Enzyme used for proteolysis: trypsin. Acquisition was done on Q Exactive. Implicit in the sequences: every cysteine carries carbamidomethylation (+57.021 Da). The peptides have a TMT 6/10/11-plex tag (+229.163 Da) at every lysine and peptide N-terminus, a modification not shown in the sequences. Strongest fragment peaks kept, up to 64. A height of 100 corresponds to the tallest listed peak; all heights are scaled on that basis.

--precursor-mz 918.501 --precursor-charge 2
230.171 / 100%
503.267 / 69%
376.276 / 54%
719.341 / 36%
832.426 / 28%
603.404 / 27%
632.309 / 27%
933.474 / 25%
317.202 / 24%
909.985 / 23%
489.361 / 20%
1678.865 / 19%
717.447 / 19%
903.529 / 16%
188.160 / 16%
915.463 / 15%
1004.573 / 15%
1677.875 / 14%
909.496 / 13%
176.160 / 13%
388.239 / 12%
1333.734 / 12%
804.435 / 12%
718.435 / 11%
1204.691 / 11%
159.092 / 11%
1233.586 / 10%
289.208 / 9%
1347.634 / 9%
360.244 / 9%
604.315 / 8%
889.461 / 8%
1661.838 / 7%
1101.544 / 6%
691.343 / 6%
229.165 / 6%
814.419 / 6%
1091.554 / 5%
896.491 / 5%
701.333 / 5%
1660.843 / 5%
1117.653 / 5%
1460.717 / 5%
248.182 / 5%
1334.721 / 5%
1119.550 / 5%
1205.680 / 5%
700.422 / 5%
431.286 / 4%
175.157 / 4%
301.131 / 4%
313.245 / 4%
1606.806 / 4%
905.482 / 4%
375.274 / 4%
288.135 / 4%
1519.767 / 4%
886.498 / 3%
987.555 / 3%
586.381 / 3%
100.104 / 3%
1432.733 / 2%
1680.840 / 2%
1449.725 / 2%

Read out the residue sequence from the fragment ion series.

The neutral mass is 1834.987 Da for the 2+ precursor at m/z 918.501.

From the C-terminus, the y series, with water plus one proton (19.018) as its origin:
y1 376.276: +357.258 = K(+229.16)
y2 489.361: +113.085 = L/I
y3 603.404: +114.043 = N
y4 717.447: +114.043 = N
y5 903.529: +186.082 = W
y6 1004.573: +101.044 = T
y7 1117.653: +113.080 = L/I
y8 1204.691: +87.038 = S
y9 1333.734: +129.043 = E
Going from the last y ion to the whole peptide (MH+): 502.26 = a gap (could be C(+57.02) + L/I, or S + W, after taking off the terminal +229.16, in either order)

b series, N-terminal end first, starting from the mass of a proton (1.007):
b1 317.202: +316.195 = S with the terminal +229.16
b2 388.239: +71.037 = A
b3 503.267: +115.028 = D
b4 632.309: +129.042 = E
b5 719.341: +87.032 = S
b6 832.426: +113.085 = L/I
b7 933.474: +101.048 = T
b8 1119.550: +186.076 = W
b9 1233.586: +114.036 = N
b10 1347.634: +114.048 = N
b11 1460.717: +113.083 = L/I
From the last b ion to the whole peptide (MH+ - H2O): 357.27 = K(+229.16)

This spectrum was matched to SADESLTWNNLK, which has a computed mass of 1834.983 Da. Caveat: nothing in these steps tells L from I.

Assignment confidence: very strong, 99%
Assigned peaks: 230.171 is cleaved tag | 503.267 is b3 | 376.276 is y1 | 719.341 is b5 | 832.426 is b6 | 603.404 is y3 | 632.309 is b4 | 933.474 is b7 | 317.202 is b1 | 909.985 is prec-NH3 2+ | 489.361 is y2 | 717.447 is y4 | 903.529 is y5 | 915.463 is b7-H2O | 1004.573 is y6 | 909.496 is prec-H2O 2+ | 388.239 is b2 | 1333.734 is y9 | 804.435 is a6 | 1204.691 is y8 | 159.092 is immonium W | 1233.586 is b9 | 289.208 is a1 | 1347.634 is b10 | 360.244 is a2 | 604.315 is a4 | 1101.544 is b8-H2O | 691.343 is a5 | 814.419 is b6-H2O | 1091.554 is a8 | 701.333 is b5-H2O | 1117.653 is y7 | 1460.717 is b11 | 1119.550 is b8 | 700.422 is y4-NH3 | 301.131 is WN internal | 905.482 is a7 | 288.135 is TW internal | 886.498 is y5-NH3 | 987.555 is y6-NH3 | 586.381 is y3-NH3 | 1432.733 is a11